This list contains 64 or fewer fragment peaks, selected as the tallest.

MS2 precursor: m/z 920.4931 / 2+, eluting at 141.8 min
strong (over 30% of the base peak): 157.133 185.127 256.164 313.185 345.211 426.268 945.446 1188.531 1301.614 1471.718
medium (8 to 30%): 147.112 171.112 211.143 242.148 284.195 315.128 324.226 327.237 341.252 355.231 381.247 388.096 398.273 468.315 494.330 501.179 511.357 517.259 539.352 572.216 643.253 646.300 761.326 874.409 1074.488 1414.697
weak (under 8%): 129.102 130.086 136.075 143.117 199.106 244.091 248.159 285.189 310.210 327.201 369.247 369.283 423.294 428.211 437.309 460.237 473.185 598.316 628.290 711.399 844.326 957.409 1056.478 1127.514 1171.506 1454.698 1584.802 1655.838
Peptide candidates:
1) IAAIGLINEALDEGDPTK, very strong, 99%
Mods: none; Mass error: +4.9 ppm; Intensity explained: 86%; Cleavages seen: 16 of 17; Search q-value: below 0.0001; Protein: IQ motif containing GTPase activating protein 1 (IQGAP1, A0A671W2W0); Protein positions: 632-649; Taxon: Sparus aurata; Measured neutral mass: 1838.972 Da; Order taken from the database: I1-A2
Peak labels: y1-H2O at 129.102, y1-NH3 at 130.086, int(IG-CO) at 143.117, y1 at 147.112, a2 at 157.133, int(IG) at 171.112, b2 at 185.127, int(PT) at 199.106, int(AIG) at 242.148, int(NE) at 244.091, y2 at 248.159, b3 at 256.164, int(IGL) at 284.195, int(AAIG) at 313.185, int(NEA) at 315.128, y3-H2O at 327.201, a4 at 341.252, y3 at 345.211, int(AIGL) at 355.231, b4 at 369.247, a5 at 398.273, b5 at 426.268, int(INEA) at 428.211, y4 at 460.237, a6 at 511.357, y5 at 517.259, b6 at 539.352, y6-H2O at 628.290, y6 at 646.300, y7 at 761.326, y8 at 874.409, y9 at 945.446, y10-H2O at 1056.478, y10 at 1074.488, y11-NH3 at 1171.506, y11 at 1188.531, y12 at 1301.614, y13 at 1414.697, y14-NH3 at 1454.698, y14 at 1471.718, y15 at 1584.802, y16 at 1655.838

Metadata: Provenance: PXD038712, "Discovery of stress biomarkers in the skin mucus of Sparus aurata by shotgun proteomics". Organism of origin: Sparus aurata. Recorded for this sample: material: skin mucus; treatment: hypoxia. The peptides result from digestion with trypsin. The instrument was Q Exactive.